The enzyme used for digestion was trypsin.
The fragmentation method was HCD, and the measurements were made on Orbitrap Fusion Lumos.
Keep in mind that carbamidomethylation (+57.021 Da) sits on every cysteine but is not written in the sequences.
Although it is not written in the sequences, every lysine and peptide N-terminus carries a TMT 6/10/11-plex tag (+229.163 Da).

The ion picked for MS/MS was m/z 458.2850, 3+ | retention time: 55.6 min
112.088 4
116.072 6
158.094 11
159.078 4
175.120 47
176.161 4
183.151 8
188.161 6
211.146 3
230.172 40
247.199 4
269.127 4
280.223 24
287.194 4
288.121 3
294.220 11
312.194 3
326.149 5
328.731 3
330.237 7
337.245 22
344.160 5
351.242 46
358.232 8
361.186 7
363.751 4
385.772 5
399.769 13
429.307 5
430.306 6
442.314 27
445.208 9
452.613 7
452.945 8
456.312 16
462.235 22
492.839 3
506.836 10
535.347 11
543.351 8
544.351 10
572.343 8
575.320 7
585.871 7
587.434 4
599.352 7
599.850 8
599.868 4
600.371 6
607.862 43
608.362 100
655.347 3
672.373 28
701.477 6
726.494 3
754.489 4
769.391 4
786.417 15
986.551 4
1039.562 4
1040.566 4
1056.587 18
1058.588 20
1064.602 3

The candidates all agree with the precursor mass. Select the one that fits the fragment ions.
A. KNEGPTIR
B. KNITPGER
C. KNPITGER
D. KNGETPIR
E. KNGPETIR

Answer C: KNPITGER. Matched b and y ions by option: 8 for A, 11 for B, 15 for C, 8 for D and 8 for E.

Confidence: very high
Assigned peaks: 175.120: y1, 351.242: b2²⁺, 230.172: whole tag, 672.373: y6, 462.235: y4, 456.312: b4²⁺, 786.417: y7, 399.769: b3²⁺, 158.094: y1-NH3, 294.220: b1²⁺, 535.347: b6²⁺, 506.836: b5²⁺, 445.208: y4-NH3, 452.945: p-NH3³⁺ 13C, 575.320: y5, 361.186: y3, 452.613: p-NH3³⁺, 701.477: b2, 344.160: y3-NH3, 769.391: y7-NH3, 599.868: b7²⁺, 112.088: imm. R-NH3, 587.434: b1, 288.121: internal TGE, 655.347: y6-NH3, 312.194: internal PIT